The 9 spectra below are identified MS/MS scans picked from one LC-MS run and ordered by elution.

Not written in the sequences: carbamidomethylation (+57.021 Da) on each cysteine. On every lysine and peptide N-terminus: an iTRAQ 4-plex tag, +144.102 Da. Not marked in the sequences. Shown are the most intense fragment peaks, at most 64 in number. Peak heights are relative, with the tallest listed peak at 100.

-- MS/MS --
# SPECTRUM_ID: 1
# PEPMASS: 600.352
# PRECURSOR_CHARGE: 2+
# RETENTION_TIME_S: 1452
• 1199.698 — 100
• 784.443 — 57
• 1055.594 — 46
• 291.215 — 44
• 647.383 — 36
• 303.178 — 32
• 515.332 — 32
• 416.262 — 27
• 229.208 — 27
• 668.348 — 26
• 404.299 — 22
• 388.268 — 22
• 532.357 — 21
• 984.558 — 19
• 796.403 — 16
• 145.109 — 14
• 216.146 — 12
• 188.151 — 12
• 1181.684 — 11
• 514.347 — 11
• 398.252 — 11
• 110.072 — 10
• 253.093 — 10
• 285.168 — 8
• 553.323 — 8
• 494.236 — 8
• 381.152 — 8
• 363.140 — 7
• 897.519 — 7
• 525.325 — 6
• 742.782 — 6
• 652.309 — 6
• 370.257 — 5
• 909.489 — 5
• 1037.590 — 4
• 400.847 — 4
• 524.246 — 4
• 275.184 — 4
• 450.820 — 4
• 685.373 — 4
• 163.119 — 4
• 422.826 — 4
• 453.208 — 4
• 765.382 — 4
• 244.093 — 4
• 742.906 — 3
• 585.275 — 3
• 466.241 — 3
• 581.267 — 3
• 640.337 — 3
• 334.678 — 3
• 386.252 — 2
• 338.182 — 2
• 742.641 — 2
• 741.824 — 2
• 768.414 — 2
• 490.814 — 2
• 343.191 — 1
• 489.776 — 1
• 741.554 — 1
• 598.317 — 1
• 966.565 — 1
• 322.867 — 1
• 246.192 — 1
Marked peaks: 291.215 y1 +K | 404.299 y2 +I | 532.357 y3 +Q | 647.383 y4 +D | 784.443 y5 +H | 897.519 y6 +I | 984.558 y7 +S | 216.146 b1 +A | 303.178 b2 +S | 416.262 b3 +I | 553.323 b4 +H | 668.348 b5 +D | 334.678 b5²⁺ | 796.403 b6 +Q | 909.489 b7 +I | 514.347 y3-H2O | 515.332 y3-NH3 | 285.168 b2-H2O | 398.252 b3-H2O | 188.151 a1 | 275.184 a2 | 388.268 a3 | 525.325 a4 | 768.414 a6 | 1199.698 prec | 244.093 int. DQ | 253.093 int. HD | 338.182 int. SIH | 381.152 int. HDQ | 453.208 int. SIHD | 494.236 int. IHDQ | 110.072 immonium H | 145.109 intact tag
Best hit: ASIHDQIK, secure, 99%
Modified residues: only the fixed ones | Formula: C47[13C]6H90N14[15N]2O15 | Monoisotopic mass: 1198.6914 Da | Species: Neisseria gonorrhoeae

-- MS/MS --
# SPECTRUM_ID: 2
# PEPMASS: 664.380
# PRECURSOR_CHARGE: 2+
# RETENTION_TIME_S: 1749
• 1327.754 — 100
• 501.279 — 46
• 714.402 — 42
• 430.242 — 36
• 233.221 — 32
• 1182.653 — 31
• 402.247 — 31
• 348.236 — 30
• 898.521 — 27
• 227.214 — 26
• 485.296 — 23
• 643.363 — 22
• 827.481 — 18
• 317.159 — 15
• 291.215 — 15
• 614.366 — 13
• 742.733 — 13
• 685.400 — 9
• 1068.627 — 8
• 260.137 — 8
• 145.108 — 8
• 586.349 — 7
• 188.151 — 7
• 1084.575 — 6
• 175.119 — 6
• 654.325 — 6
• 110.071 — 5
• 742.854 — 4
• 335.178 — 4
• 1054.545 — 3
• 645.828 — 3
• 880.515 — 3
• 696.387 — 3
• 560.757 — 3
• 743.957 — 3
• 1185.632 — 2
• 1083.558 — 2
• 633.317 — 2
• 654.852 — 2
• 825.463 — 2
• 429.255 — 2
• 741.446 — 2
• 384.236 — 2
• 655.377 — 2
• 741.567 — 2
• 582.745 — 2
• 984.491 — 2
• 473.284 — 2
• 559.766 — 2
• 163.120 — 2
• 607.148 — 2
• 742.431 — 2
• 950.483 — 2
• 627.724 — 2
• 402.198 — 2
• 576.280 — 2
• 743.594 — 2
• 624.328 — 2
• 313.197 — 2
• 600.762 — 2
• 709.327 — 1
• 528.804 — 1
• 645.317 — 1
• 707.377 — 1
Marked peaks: 291.215 y1 +K | 348.236 y2 +G | 485.296 y3 +H | 586.349 y4 +T | 643.363 y5 +G | 714.402 y6 +A | 827.481 y7 +I | 898.521 y8 +A | 1068.627 y10 +GI | 260.137 b1 +D | 317.159 b2 +G | 430.242 b3 +I | 501.279 b4 +A | 614.366 b5 +I | 685.400 b6 +A | 742.431 b7 +G | 696.387 y6-H2O | 880.515 y8-H2O | 825.463 b8-H2O | 402.247 a3 | 473.284 a4 | 655.377 prec-H2O²⁺ | 1327.754 prec | 110.071 immonium H | 145.108 intact tag
Best hit: DGIAIAGTHGK, secure, 99%
Modified residues: only the fixed ones | Formula: C52[13C]6H98N16[15N]2O17 | Monoisotopic mass: 1326.7499 Da | Species: Neisseria gonorrhoeae

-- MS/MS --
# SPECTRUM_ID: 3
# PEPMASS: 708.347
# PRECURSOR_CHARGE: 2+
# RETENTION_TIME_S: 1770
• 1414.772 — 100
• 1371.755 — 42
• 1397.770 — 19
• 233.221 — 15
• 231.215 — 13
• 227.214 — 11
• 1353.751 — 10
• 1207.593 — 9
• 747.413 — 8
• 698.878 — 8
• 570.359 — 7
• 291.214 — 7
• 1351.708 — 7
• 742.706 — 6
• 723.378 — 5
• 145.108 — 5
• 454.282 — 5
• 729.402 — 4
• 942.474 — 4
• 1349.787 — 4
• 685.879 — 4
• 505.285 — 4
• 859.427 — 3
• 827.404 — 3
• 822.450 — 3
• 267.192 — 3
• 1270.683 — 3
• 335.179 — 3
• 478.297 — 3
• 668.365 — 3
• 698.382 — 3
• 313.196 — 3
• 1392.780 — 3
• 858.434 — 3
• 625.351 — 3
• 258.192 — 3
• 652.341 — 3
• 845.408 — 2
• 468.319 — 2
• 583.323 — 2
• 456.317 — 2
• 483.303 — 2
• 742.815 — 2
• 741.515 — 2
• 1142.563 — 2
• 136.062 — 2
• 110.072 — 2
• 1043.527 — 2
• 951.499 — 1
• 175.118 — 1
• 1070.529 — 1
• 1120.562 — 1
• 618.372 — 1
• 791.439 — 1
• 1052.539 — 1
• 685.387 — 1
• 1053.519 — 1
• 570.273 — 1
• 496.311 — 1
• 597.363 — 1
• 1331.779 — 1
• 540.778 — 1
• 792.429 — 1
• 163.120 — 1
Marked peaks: 291.214 y1 +K | 454.282 y2 +Y | 583.323 y3 +E | 859.427 y5 +FE | 942.474 y6-CH4SO | 1070.529 y7-CH4SO | 110.072 immonium H | 145.108 intact tag
Best hit: HQM[+15.9949]FEEYK, probable, 90%
Modified residues: oxidation on M3 | Formula: C58[13C]6H94N14[15N]2O18S | Monoisotopic mass: 1414.6795 Da

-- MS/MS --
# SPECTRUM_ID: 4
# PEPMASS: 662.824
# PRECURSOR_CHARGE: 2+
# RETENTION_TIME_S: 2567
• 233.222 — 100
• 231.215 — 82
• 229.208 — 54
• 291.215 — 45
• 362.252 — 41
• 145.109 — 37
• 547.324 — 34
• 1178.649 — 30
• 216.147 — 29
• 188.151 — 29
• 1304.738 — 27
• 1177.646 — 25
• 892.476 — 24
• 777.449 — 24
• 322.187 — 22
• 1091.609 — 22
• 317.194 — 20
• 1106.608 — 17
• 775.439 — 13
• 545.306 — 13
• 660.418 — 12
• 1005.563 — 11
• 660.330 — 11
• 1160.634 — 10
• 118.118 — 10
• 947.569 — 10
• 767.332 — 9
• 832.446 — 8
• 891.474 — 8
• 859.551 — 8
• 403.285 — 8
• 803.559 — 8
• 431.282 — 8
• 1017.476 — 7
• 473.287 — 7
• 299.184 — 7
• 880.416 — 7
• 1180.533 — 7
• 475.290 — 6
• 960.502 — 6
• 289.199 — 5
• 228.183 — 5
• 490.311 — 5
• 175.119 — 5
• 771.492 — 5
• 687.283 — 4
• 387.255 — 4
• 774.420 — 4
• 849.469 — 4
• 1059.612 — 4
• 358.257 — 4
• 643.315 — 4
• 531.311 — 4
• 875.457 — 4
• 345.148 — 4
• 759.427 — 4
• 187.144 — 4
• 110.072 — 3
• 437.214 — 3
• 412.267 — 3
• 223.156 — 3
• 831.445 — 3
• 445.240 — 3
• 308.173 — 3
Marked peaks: 175.119 y1 +R | 322.187 y2 +F | 437.214 y3 +D | 767.332 y6 +SQD | 880.416 y7 +I | 1017.476 y8 +H | 308.173 b1 +Y | 110.072 immonium H | 145.109 intact tag
Best hit: YHISQDDFR, probable, 90%
Modified residues: only the fixed ones | Formula: C56[13C]3H85N16[15N]O18 | Monoisotopic mass: 1323.6329 Da

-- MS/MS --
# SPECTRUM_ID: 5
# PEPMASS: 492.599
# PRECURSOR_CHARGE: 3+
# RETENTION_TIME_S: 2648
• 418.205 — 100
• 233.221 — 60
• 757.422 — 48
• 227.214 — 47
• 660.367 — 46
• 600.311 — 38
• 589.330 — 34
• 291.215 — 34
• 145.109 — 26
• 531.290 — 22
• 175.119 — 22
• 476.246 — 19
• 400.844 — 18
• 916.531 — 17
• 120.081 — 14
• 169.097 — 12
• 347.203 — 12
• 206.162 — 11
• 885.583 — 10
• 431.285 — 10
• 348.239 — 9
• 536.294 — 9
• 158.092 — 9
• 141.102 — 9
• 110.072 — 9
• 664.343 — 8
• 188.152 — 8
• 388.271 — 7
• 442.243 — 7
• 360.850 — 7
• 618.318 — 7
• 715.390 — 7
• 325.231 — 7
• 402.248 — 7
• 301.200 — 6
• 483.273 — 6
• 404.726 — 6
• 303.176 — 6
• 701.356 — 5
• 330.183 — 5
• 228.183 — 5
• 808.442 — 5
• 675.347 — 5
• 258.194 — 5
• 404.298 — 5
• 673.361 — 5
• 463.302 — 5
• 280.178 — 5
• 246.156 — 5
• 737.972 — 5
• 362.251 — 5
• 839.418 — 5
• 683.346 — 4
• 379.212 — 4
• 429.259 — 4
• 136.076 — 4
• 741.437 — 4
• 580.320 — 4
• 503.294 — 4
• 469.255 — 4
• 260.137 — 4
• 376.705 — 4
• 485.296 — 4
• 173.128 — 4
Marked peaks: 175.119 y1 +R | 246.156 y2 +A | 347.203 y3 +T | 476.246 y4 +E | 589.330 y5 +L | 660.367 y6 +A | 757.422 y7 +P | 379.212 y7²⁺ | 303.176 b2 +AS | 418.205 b3 +D | 531.290 b4 +I | 618.318 b5 +S | 158.092 y1-NH3 | 600.311 b5-H2O | 701.356 b6-H2O | 188.152 a1 | 503.294 a4 | 141.102 int. PA-CO | 169.097 int. PA | 145.109 intact tag
Best hit: ASDISTPALETAR, secure, 99%
Modified residues: only the fixed ones | Formula: C59[13C]3H106N17[15N]O23 | Monoisotopic mass: 1474.7749 Da | Species: Neisseria gonorrhoeae

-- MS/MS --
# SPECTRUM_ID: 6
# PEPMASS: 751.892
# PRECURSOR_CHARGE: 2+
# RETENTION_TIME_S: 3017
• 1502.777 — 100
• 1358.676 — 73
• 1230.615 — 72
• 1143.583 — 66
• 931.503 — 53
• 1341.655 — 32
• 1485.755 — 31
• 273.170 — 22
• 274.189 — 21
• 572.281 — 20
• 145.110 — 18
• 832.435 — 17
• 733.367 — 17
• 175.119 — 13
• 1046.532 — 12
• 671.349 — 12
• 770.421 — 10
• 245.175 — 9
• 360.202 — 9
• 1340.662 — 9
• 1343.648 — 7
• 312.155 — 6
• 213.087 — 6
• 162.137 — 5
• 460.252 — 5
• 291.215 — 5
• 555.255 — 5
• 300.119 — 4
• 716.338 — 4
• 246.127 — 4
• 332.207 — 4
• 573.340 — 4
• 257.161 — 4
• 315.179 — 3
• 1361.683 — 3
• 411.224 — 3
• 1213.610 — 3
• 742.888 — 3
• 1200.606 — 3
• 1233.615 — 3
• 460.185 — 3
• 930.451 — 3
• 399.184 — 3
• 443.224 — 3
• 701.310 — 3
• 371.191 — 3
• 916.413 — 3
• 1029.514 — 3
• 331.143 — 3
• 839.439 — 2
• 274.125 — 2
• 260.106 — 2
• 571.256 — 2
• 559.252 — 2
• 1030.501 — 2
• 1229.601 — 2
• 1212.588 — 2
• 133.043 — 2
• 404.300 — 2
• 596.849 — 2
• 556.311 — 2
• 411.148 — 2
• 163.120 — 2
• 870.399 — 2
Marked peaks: 175.119 y1 +R | 274.189 y2 +V | 460.252 y4 +GE | 573.340 y5 +I | 733.367 y6 +C | 832.435 y7 +V | 931.503 y8 +V | 1046.532 y9 +D | 1143.583 y10 +P | 1230.615 y11 +S | 273.170 b1 +Q | 360.202 b2 +S | 572.281 b4 +PD | 671.349 b5 +V | 770.421 b6 +V | 930.451 b7 +C | 1229.601 b10 +IGE | 257.161 y2-NH3 | 443.224 y4-NH3 | 556.311 y5-NH3 | 716.338 y6-NH3 | 1029.514 y9-NH3 | 555.255 b4-NH3 | 245.175 a1 | 332.207 a2 | 742.888 prec-H2O²⁺ | 1502.777 prec | 213.087 int. PD | 260.106 int. VC | 300.119 int. SPD | 312.155 int. PDV | 331.143 int. CIG | 411.224 int. PDVV | 460.185 int. CIGE | 571.256 int. PDVVC | 133.043 immonium C(cam) | 145.110 intact tag
Best hit: QSPDVVCIGEVR, secure, 99%
Modified residues: only the fixed ones | Formula: C60[13C]3H107N18[15N]O21S | Monoisotopic mass: 1501.7681 Da

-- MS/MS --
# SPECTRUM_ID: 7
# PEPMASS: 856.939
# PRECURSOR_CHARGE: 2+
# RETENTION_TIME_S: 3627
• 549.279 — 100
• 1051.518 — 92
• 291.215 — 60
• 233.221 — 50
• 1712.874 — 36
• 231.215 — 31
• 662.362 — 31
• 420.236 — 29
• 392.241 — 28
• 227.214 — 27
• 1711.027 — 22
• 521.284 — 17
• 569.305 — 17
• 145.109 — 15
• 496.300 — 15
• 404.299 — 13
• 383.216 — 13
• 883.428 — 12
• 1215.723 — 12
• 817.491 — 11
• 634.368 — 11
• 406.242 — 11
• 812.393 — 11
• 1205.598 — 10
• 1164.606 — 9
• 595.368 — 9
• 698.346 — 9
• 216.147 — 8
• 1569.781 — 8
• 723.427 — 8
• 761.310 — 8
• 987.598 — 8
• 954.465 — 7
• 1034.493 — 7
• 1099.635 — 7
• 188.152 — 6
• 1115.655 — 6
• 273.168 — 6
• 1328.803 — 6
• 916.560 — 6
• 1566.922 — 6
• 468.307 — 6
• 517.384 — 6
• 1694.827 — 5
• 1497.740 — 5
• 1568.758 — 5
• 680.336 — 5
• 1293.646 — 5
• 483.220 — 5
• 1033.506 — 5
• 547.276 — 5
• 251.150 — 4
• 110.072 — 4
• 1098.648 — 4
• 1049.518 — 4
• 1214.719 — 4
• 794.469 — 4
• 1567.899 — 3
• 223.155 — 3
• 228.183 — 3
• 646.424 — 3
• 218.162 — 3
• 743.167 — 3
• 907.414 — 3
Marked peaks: 291.215 y1 +K | 406.242 y2 +D | 569.305 y3 +Y | 698.346 y4 +E | 812.393 y5 +N | 883.428 y6 +A | 954.465 y7 +A | 1051.518 y8 +P | 1164.606 y9 +I | 1293.646 y10 +E | 1497.740 y12 +GF | 216.147 b1 +A | 273.168 b2 +G | 420.236 b3 +F | 549.279 b4 +E | 662.362 b5 +I | 680.336 y4-H2O | 1033.506 y8-H2O | 1034.493 y8-NH3 | 188.152 a1 | 392.241 a3 | 521.284 a4 | 634.368 a5 | 1712.874 prec | 483.220 int. PAANE | 145.109 intact tag
Best hit: AGFEIPAANEYDK, secure, 99%
Modified residues: only the fixed ones | Formula: C72[13C]6H117N17[15N]2O24 | Monoisotopic mass: 1711.8661 Da
Likely also present: THLVQAVGNELLK (2+), giving 383.216 b2 | 404.299 y2 | 496.300 b3 | 517.384 y3 | 595.368 b4 | 646.424 y4 | 723.427 b5 | 794.469 b6 | 817.491 y6 | 916.560 y7 | 987.598 y8 | 1115.655 y9 | 1214.719 y10

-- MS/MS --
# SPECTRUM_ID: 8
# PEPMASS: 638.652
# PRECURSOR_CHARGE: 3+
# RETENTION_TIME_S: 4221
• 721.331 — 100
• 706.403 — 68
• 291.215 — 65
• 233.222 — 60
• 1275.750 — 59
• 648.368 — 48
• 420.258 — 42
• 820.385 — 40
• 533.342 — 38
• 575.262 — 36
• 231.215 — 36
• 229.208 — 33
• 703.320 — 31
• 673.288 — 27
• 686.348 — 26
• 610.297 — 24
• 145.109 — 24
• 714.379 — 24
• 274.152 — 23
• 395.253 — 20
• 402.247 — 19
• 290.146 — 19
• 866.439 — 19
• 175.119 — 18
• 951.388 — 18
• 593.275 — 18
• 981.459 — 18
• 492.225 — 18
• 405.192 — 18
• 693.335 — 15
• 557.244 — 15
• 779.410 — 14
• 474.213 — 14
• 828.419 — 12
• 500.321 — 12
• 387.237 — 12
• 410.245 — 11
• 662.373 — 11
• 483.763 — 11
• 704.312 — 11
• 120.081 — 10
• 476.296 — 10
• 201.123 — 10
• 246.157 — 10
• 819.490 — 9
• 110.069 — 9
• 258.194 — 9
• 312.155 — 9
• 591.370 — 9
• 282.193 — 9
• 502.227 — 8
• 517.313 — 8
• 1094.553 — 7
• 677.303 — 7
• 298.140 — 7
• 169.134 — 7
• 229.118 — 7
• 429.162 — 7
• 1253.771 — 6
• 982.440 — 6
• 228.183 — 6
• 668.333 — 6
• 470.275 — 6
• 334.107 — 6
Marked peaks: 291.215 y1 +K | 420.258 y2 +E | 533.342 y3 +I | 648.368 y4 +D | 779.410 y5 +M | 866.439 y6 +S | 981.459 y7 +D | 1094.553 y8 +L | 274.152 b1 +E | 405.192 b2 +M | 492.225 b3 +S | 593.275 b4 +T | 721.331 b5 +Q | 402.247 y2-H2O | 474.213 b3-H2O | 575.262 b4-H2O | 703.320 b5-H2O | 246.157 a1 | 693.335 a5 | 201.123 int. LD-CO | 229.118 int. LD | 334.107 int. DSM | 145.109 intact tag
Best hit: EMSTQVLDSMDIEK, secure, 99%
Modified residues: only the fixed ones | Formula: C74[13C]6H136N18[15N]2O29S2 | Monoisotopic mass: 1912.9366 Da | Species: Neisseria gonorrhoeae
Likely also present: IPDSEPVSINPAELER (3+), giving 175.119 y1 | 470.275 b3 | 686.348 b5 | 714.379 y6 | 828.419 y7

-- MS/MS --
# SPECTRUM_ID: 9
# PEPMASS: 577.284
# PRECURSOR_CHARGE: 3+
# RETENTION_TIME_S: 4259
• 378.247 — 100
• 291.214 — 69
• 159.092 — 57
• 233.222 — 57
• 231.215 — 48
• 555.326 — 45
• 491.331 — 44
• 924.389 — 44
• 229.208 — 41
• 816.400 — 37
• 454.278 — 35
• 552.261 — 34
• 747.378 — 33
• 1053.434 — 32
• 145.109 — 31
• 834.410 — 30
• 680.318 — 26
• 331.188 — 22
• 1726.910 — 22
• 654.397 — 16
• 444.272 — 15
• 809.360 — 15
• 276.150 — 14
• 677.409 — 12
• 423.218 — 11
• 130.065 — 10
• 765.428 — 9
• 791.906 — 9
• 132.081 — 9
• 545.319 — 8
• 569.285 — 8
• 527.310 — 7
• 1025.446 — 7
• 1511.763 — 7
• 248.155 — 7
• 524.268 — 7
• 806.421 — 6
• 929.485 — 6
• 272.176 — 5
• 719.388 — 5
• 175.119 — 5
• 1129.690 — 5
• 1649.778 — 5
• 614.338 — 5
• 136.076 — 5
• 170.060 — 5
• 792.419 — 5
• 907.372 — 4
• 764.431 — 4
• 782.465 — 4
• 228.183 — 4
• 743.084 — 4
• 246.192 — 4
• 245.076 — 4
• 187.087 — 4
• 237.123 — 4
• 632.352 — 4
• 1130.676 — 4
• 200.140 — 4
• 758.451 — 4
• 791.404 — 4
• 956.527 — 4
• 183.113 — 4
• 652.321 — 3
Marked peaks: 291.214 y1 +K | 378.247 y2 +S | 491.331 y3 +I | 677.409 y4 +W | 276.150 b1 +M | 423.218 b2 +F | 552.261 b3 +E | 680.318 b4 +Q | 809.360 b5 +E | 924.389 b6 +D | 1053.434 b7 +E | 248.155 a1 | 524.268 a3 | 652.321 a4 | 245.076 int. ED | 159.092 immonium W | 145.109 intact tag
Best hit: MFEQEDEWISK, secure, 99%
Modified residues: only the fixed ones | Formula: C72[13C]6H116N16[15N]2O24S | Monoisotopic mass: 1728.8273 Da
Likely also present: WITSDSIQVTYK (3+), giving 444.272 b2 | 454.278 y2 | 545.319 b3 | 555.326 y3 | 632.352 b4 | 654.397 y4 | 747.378 b5 | 834.410 b6

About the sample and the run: The sample is from Neisseria gonorrhoeae. Conditions of this sample: material: cells; medium: GC agar; time: 20 h growth; extract: whole-cell lysate, tryptic peptides; itraq channels: reference strain ATCC 49226 (114) and three cephalosporin-resistant clinical isolates (115, 116, 117). Proteins were digested with trypsin. For these measurements the instrument was Q Exactive.